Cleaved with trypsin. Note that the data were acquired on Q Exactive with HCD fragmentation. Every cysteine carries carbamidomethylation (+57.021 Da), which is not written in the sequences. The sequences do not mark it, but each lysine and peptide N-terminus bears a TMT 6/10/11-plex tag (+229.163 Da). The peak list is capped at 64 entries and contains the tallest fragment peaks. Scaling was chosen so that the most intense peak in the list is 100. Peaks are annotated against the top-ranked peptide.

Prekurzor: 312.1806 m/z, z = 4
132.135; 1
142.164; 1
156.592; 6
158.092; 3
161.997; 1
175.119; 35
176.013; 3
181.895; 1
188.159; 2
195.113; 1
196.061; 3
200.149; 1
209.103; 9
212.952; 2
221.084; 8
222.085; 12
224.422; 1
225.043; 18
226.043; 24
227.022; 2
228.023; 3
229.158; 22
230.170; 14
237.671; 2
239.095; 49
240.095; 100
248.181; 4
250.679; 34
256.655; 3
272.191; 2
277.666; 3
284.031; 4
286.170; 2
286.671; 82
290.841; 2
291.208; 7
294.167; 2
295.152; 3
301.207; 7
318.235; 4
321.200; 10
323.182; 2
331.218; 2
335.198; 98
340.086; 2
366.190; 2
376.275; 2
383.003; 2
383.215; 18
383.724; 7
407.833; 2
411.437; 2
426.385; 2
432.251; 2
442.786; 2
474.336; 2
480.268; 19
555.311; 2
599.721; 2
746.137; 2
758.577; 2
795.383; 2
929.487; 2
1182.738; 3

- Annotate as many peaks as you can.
  b4(2+)	335.198
b3(2+)	286.671
y1	175.119
b2(2+)	229.158
y4	480.268
y3	383.215
tag ion	230.170
AH internal	209.103
b5(2+)	383.724
b1	301.207
y2(2+)	156.592
b3-H2O(2+)	277.666
y1-NH3	158.092
y2-NH3	295.152
b3-NH3	555.311
y2-H2O	294.167
b6(2+)	432.251
y3-NH3	366.190
PP internal	195.113

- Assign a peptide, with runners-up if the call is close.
  ARDPPPAHR (confidence 99%)

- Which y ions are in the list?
  y1, y2, y3 and y4.